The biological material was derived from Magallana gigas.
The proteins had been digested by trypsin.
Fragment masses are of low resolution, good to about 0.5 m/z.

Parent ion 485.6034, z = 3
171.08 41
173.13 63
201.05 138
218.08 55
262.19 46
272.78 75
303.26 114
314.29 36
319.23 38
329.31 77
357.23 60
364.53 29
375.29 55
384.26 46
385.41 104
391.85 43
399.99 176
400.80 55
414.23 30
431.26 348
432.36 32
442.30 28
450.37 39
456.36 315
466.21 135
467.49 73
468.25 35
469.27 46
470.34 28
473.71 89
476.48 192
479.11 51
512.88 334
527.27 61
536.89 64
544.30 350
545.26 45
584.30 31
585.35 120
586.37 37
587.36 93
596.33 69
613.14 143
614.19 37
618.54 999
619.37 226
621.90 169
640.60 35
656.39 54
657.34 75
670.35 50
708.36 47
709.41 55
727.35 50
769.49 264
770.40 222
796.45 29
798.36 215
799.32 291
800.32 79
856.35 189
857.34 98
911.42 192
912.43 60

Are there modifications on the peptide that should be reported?
The answer is no.

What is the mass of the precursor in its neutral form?
Result 1453.788 Da; calc: (m/z − 1.00728) × 3.

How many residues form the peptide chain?
The peptide is 13 residues long.

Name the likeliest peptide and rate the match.
VLQGAEEAILQQR - 99%

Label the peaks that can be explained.
y2 = 303.26 | b8 2+ = 399.99 | y3-NH3 = 414.23 | y3 = 431.26 | y3 isotope = 432.36 | b9 2+ = 456.36 | b5 = 469.27 | b10 2+ = 512.88 | y4-NH3 = 527.27 | y4 = 544.30 | y4 isotope = 545.26 | y11 2+ = 621.90 | y5 = 657.34 | b7 = 727.35 | b8 = 798.36 | b9 = 911.42 | b9 isotope = 912.43